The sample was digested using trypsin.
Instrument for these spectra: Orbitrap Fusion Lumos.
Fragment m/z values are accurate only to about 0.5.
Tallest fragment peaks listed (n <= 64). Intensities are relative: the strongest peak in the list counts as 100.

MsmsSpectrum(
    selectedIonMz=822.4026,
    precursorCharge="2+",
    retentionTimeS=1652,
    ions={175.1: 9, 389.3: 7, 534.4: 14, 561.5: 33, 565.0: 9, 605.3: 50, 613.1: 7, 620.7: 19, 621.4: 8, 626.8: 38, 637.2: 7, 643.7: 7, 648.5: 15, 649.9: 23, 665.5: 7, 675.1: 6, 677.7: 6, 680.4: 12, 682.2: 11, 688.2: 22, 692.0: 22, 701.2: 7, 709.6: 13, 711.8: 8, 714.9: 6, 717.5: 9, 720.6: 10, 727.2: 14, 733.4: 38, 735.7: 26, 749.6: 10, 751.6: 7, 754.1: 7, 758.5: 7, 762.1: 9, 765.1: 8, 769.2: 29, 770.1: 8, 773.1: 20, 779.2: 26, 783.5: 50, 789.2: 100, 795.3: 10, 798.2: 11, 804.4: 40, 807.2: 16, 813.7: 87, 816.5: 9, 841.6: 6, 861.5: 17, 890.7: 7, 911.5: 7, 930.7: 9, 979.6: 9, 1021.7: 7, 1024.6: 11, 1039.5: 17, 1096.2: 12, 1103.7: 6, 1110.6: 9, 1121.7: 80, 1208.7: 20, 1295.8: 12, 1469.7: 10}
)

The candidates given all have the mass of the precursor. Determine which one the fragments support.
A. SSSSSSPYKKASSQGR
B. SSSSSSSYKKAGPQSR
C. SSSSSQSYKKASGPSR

Option A: SSSSSSPYKKASSQGR. For the b and y ions, the match counts are 20 for A, 12 for B and 10 for C.

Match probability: 0.99
Annotated peaks: 175.1 [b2 or y1] | 534.4 [y5] | 561.5 [y10++] | 605.3 [y6] | 648.5 [y12++] | 692.0 [y13++] | 733.4 [y7] | 735.7 [y14++ or b15++] | 779.2 [y15++] | 783.5 [b8] | 813.7 [parent-H2O++] | 861.5 [y8] | 911.5 [b9] | 1021.7 [b10-H2O] | 1024.6 [y9] | 1039.5 [b10] | 1103.7 [y10-H2O] | 1110.6 [b11] | 1121.7 [y10] | 1208.7 [y11] | 1295.8 [y12] | 1469.7 [y14 or b15]